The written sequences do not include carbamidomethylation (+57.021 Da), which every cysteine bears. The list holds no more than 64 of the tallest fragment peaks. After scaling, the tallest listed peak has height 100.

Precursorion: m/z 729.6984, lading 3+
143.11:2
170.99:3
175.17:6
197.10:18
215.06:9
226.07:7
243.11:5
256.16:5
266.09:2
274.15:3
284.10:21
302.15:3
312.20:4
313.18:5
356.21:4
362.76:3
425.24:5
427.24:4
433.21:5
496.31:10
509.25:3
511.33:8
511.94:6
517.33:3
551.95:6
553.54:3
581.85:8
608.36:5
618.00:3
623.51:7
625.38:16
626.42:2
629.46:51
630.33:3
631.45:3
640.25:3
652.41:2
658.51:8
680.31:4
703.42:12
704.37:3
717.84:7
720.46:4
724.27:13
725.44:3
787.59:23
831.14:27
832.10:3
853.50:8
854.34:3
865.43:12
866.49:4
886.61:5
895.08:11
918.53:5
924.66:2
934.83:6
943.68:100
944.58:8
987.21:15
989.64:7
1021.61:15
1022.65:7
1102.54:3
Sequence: (ac)-ATSPQSPRPSDPAEVEALHR
Conf.: 0.99
PTMs: acetylation on the N-terminus
Molecular formula: C92H147N29O33
Share of listed intensity explained: 69%
Bond coverage: 13 of 19
From protein: Ribosomal silencing factor RsfS (rsfS, A0ABU5LLX4)
Position in protein: 2-21
Measured neutral mass: 2186.073 Da
Fragment ions:
| m/z | ion |
|---|---|
| 175.17 | y(1) |
| 312.20 | y(2) |
| 425.24 | y(3) |
| 496.31 | y(4) |
| 625.38 | y(5) |
| 313.18 | y(5)++ |
| 362.76 | y(6)++ |
| 853.50 | y(7) |
| 427.24 | y(7)++ |
| 1021.61 | y(9) |
| 511.33 | y(9)++ |
| 787.59 | y(14)++ |
| 831.14 | y(15)++ |
| 895.08 | y(16)++ |
| 943.68 | y(17)++ |
| 629.46 | y(17)+++ |
| 987.21 | y(18)++ |
| 658.51 | y(18)+++ |
| 215.06 | b(2) |
| 302.15 | b(3) |
| 608.36 | y(5)-NH3 |
| 197.10 | b(2)-H2O |
| 284.10 | b(3)-H2O |
| 509.25 | b(5)-H2O |
| 274.15 | a(3) |
| 626.42 | y(5) M+1 |
| 854.34 | y(7) M+1 |
| 1022.65 | y(9) M+1 |

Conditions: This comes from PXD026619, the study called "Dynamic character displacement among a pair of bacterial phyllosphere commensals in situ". The study's record names Rhizobium sp. Leaf68 and Sphingomonas sp. Leaf257. enzyme=trypsin. Instrument and fragmentation method: Orbitrap Fusion, HCD. The fragment scans are low resolution (about ±0.5 m/z).